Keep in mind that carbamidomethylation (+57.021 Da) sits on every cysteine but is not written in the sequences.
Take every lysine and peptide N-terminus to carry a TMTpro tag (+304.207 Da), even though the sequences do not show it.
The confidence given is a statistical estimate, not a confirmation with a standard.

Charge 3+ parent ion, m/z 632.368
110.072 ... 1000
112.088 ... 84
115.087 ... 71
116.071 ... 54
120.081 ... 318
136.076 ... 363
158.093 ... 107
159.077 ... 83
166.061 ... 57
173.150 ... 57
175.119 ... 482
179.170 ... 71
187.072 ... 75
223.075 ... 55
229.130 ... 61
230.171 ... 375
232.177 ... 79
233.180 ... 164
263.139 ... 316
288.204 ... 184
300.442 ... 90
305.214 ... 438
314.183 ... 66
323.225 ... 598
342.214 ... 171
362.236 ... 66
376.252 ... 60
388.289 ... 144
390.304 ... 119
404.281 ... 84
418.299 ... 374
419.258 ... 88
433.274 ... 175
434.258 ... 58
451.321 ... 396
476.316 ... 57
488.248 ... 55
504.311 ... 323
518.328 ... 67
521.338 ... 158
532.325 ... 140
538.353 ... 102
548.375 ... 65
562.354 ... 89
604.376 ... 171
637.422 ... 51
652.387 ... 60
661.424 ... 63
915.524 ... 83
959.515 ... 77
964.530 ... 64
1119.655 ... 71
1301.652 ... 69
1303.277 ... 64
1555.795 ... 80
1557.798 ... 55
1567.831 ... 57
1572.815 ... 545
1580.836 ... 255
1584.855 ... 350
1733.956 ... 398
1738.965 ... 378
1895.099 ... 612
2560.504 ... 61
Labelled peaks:
1895.099 → prec
305.214 → intact tag
451.321 → y1
418.299 → b1
136.076 → imm Y
390.304 → a1
538.353 → y2
562.354 → b3
112.088 → imm R-NH3
915.524 → b6-NH3
1119.655 → y6
661.424 → b4
637.422 → y3
Proposed sequence: ISGVDRYYVSK (90%)
Modified residues: only the fixed ones; Chemical formula: C74[13C]14H141N17[15N]4O24; Backbone bonds with an ion: 7 of 10; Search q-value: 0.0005; Source protein: NADH dehydrogenase [ubiquinone] 1 alpha subcomplex subunit 1 (NDUFA1, O15239); Organism: Homo sapiens

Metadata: The sample under study is from Homo sapiens. Enzyme: trypsin. Measured on Q Exactive HF-X. Multiply charged fragments may be listed at their singly charged m/z, since the data were charge-deconvoluted.